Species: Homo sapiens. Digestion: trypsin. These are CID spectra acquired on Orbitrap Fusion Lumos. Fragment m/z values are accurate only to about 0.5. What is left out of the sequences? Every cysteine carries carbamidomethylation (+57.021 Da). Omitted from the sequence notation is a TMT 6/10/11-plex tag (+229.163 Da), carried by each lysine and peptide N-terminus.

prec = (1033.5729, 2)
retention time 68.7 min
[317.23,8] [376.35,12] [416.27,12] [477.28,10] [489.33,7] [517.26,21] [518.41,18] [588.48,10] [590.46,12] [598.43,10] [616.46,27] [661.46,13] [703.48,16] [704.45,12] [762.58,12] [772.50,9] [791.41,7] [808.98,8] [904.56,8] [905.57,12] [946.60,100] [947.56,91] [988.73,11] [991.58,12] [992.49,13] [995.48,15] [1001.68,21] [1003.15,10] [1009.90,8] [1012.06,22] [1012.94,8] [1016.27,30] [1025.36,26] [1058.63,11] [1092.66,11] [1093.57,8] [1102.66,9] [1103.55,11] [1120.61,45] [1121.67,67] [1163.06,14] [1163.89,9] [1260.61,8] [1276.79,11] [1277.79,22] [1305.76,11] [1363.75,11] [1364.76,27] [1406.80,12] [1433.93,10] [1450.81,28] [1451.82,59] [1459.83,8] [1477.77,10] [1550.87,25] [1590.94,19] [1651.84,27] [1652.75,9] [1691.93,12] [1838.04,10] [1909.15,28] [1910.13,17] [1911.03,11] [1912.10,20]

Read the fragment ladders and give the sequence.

Precursor m/z 1033.5729 at 2+ works out to 2065.131 Da neutral mass.

y-ion ladder, read starting at the C-terminus, from H2O plus a proton (19.018):
y1 376.35: +357.33 = K(+229.16)
y2 477.28: +100.93 = T
y3 590.46: +113.18 = L/I
y4 661.46: +71.00 = A
y5 762.58: +101.12 = T
y7 946.60: +184.02 = a gap that could be A + L/I, or P + S
y? 1276.79: +330.19 = a stretch of undetermined residues
y? 1363.75: +86.96 = S
y? 1450.81: +87.06 = S
Intact peptide (MH+) less the final y ion: 615.33 = a stretch of undetermined residues

Here is the b series, read from the N-terminus and starting from a proton (1.007):
b1 317.23: +316.22 = S with the terminal +229.16
b2 416.27: +99.04 = V
b3 517.26: +100.99 = T
b4 616.46: +99.20 = V
b5 703.48: +87.02 = S
b7 904.56: +201.08 = a gap that could be N + S
b8 991.58: +87.02 = S
b9 1120.61: +129.03 = E

Across the two ladders, b 904.56 to the complement of y 1276.79: 114.20 = N

Reading, N- to C-terminus: SVTVSSNSE<184.02>TALTK (unresolved stretches are given as masses). Any L could be I.

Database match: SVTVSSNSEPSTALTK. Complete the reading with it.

The gap of 184.02 is PS, calculated 184.085.
The whole peptide comes to 2065.131 Da, against 2065.131 measured.

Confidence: very high
Peak assignments: y7 946.60; b9 1120.61; y12 1450.81; b4 616.46; b3 517.26; b5 703.48; y4 661.46; y5 762.58; b8 991.58; b2 416.27; y1 376.35; y3 590.46; y10 1276.79; y11 1363.75; a9 1092.66; y8-NH3 1058.63; b9-NH3 1103.55; b4-H2O 598.43; a4 588.48; y2 477.28; b6-H2O 772.50; b9-H2O 1102.66; b7 904.56; b1 317.23; b13-NH3 1459.83; a3 489.33